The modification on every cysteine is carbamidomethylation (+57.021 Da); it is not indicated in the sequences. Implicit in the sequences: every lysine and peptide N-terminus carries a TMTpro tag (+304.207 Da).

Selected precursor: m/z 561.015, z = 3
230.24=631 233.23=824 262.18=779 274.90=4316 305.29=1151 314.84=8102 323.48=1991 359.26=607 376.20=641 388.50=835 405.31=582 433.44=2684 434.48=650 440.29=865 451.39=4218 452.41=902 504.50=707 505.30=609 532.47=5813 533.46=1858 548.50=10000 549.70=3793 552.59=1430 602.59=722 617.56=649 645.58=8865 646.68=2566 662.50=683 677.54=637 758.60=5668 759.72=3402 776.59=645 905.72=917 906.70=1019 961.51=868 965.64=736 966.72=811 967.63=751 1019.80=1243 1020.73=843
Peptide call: QVLLFNNPK, almost certain, 99%
Modifications: only the fixed ones
Calculated monoisotopic mass: 1680.0220 Da
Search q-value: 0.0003
Annotation: 451.39 = y1; 548.50 = y2; 274.90 = y2++; 662.50 = y3; 776.59 = y4; 532.47 = b2; 645.58 = b3; 323.48 = b3++; 758.60 = b4; 905.72 = b5; 1019.80 = b6; 405.31 = a1; 504.50 = a2; 617.56 = a3; 433.44 = b1 or y1-H2O; 452.41 = y1 13C; 533.46 = b2 13C; 646.68 = b3 13C; 759.72 = b4 13C; 1020.73 = b6 13C

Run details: Taxon: Mus musculus. Conditions of this sample: material: cerebellum; tmt mix: wild type and Fmr1 knockout. Cleavage enzyme: trypsin. Instrument: Orbitrap Eclipse (fragmentation by HCD). Fragment masses are of low resolution, good to about 0.5 m/z.